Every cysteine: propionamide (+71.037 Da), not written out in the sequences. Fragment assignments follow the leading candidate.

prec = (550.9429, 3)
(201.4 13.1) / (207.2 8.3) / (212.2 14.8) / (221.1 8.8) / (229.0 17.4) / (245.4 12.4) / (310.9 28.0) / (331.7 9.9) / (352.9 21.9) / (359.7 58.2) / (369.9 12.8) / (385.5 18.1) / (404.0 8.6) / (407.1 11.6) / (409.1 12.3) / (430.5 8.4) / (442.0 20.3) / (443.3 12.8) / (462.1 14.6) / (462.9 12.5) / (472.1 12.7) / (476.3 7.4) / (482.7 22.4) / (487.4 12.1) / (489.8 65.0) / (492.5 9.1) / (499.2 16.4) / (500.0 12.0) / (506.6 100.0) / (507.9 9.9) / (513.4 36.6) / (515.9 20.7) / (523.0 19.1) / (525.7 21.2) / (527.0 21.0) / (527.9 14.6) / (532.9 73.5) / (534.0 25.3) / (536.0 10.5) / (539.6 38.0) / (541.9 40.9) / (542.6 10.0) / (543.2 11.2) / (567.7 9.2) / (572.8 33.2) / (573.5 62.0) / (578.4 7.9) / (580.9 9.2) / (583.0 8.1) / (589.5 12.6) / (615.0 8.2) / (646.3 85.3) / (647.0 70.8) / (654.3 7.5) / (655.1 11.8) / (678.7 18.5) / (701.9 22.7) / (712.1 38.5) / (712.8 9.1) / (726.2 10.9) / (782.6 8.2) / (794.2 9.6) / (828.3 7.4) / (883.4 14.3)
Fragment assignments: 541.9 -> y6, 499.2 -> y10^2, 572.8 -> y11^2 +F, 646.3 -> y12^2 +F, 712.1 -> y13^2 +M, 229.0 -> b2 +NN, 359.7 -> b3 +M
Putative peptide: NNMFFIDARPAAAGR (0.90)
PTMs: none | Protein match: FAD-dependent oxidoreductase (Defa_00990, A0ABQ0E4K8) | Protein positions: 483-497 | Measured neutral mass: 1649.807 Da | Order not shown by the fragments: I6-R9, P10-R15

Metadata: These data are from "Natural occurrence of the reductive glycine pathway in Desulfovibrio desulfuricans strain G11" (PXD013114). Species: Desulfovibrio falkowii. Experimental condition: strain: G11 (DSM 7057); material: cells; medium: heterotrophic (acetate/H2/CO2/sulphate); time: late exponential phase. Proteins were subjected to digestion with trypsin. Setup: LTQ Orbitrap, CID. The fragment scans are low resolution (about ±0.5 m/z).